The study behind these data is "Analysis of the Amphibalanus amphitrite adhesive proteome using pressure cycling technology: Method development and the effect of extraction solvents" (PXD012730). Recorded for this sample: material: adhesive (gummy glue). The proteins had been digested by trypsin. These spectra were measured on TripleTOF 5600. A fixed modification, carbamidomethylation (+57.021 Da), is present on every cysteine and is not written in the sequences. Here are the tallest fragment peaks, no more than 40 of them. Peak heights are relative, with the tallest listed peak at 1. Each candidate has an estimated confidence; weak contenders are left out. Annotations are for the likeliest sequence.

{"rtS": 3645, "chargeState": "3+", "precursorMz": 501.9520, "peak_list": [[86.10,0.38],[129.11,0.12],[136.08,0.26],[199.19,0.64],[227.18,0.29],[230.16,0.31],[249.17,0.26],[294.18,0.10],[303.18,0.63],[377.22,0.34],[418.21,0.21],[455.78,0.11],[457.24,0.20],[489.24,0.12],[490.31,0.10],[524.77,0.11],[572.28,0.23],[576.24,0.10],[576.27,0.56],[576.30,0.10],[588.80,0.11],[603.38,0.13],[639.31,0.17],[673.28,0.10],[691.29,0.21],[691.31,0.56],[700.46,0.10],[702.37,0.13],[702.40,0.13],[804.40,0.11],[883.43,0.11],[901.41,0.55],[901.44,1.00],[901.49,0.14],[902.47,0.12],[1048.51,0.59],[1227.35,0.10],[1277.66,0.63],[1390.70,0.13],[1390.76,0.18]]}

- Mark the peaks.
  303.18	y2
418.21	y3
489.24	y4
576.27	y5
691.31	y6
804.40	y7
901.44	y8
1048.51	y9
524.77	y9++
588.80	y10++
1277.66	y11
639.31	y11++
1390.76	y12
227.18	b2
603.38	b5
700.46	b6
673.28	y6-H2O
883.43	y8-H2O
455.78	b8-H2O++
199.19	a2
230.16	int. TK
377.22	int. TKF
490.31	int. LTKF

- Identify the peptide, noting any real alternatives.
  * LLTKFPLDSADQR (99%)